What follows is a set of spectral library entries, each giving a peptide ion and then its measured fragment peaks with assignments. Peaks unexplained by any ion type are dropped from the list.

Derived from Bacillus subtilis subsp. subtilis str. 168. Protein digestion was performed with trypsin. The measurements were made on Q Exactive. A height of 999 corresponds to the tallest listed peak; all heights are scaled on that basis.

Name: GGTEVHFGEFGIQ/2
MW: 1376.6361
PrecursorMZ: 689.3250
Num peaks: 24
101.071 22 imm(Q)
102.055 15 imm(E)
110.071 59 imm(H)
120.081 131 imm(F)
130.050 688 y1-NH3
143.118 43 int. GI-CO
147.076 999 y1
171.112 11 int. GI
260.159 93 y2
285.136 30 int. HF
327.129 18 b4-H2O
345.141 12 b4
471.202 12 int. HFGE
553.270 33 a6
581.267 94 b6
700.339 32 a7
728.339 63 b7
785.354 36 b8
914.404 100 b9
1061.467 72 b10
1100.483 31 b11-H2O
1118.490 346 b11
1203.584 59 a12
1231.577 120 b12
Est. probability: 0.99

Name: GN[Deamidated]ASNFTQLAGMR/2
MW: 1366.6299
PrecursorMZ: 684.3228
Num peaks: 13
120.081 324 imm(F)
159.077 109 int. AS
173.056 320 b2
175.119 449 y1
244.094 209 b3
363.182 463 y3
434.220 616 y4
547.306 286 y5
592.242 119 b6
675.363 355 y6
776.409 999 y7
923.482 444 y8
1037.523 228 y9
Est. probability: 0.98

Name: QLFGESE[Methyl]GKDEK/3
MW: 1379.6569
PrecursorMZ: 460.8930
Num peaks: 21
101.071 47 a1
102.056 99 imm(E)
120.081 999 imm(F)
129.102 427 y1-H2O
130.087 204 y1-NH3
147.113 361 y1
214.155 127 a2
224.139 119 b2-H2O
225.122 32 b2-NH3
258.145 251 y2-H2O
276.156 180 y2
391.182 51 y3
403.697 33 y7^2
428.229 35 b4-H2O
496.730 49 y9^2
557.269 35 b5-H2O
558.285 48 y5-H2O
576.296 125 y5
719.360 31 y6
806.389 102 y7
992.458 33 y9
Est. probability: 0.90

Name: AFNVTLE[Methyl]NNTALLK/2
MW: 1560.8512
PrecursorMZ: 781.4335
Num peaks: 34
120.081 679 imm(F)
129.102 209 y1-H2O
130.086 149 y1-NH3
147.113 364 y1
186.124 620 int. NV-CO
187.144 46 int. TL-CO
191.118 765 a2
199.180 107 int. LL-CO
201.124 60 int. VT
214.119 205 int. NV
215.139 56 int. TL
219.113 699 b2
227.175 56 int. LL
229.094 41 int. NN
260.197 230 y2
262.119 316 int. FN
268.165 43 int. TAL-H2O
286.174 55 int. TAL
297.157 126 int. NVT-H2O
305.160 66 a3
315.165 115 int. NVT
333.156 999 b3
373.279 134 y3
404.229 167 a4
432.223 115 b4
444.318 145 y4
515.263 67 b5-H2O
516.247 44 b5-NH3
533.272 66 b5
545.363 79 y5
773.451 246 y7
916.511 542 y8
1029.594 475 y9
1130.641 947 y10
Est. probability: 0.90